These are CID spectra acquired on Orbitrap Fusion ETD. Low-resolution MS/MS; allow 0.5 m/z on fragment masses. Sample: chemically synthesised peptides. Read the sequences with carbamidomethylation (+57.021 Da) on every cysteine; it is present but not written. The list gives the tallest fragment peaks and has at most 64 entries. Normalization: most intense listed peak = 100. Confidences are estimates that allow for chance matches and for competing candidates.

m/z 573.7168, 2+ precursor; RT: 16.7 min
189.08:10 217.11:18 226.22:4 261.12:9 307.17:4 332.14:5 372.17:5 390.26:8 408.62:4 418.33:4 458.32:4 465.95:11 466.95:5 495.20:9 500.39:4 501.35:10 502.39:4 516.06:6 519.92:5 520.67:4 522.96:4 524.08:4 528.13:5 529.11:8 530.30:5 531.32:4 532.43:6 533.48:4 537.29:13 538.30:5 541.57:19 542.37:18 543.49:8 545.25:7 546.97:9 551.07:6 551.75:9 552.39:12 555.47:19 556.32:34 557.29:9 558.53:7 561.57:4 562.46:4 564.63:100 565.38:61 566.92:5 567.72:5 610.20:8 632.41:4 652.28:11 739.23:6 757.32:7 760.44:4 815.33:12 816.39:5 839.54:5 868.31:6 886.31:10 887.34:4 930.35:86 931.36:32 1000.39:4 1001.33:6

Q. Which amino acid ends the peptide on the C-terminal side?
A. It is lysine (K).

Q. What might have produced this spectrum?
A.
#1 SEDM[Dioxidation]DFENK, 0.90

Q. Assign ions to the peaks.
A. 189.08 = a2+, 217.11 = b2+, 261.12 = y2+, 332.14 = b3+, 372.17 = y3-H2O+, 390.26 = y3+, 465.95 = y7++, 495.20 = b4+, 537.29 = y4+, 538.30 = y4+ M+1, 564.63 = parent-H2O++, 610.20 = b5+, 652.28 = y5+, 739.23 = b6-H2O+, 757.32 = b6+, 815.33 = y6+, 816.39 = y6+ M+1, 868.31 = b7-H2O+, 886.31 = b7+, 887.34 = b7+ M+1, 930.35 = y7+, 931.36 = y7+ M+1, 1000.39 = b8+

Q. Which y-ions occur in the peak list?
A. y2, y3, y4, y5, y6 and y7.

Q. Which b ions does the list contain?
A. b2, b3, b4, b5, b6, b7 and b8.

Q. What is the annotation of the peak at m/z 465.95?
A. m/z 465.95 is due to y7++, that is, the last 7 residues (DMDFENK), charge 2+.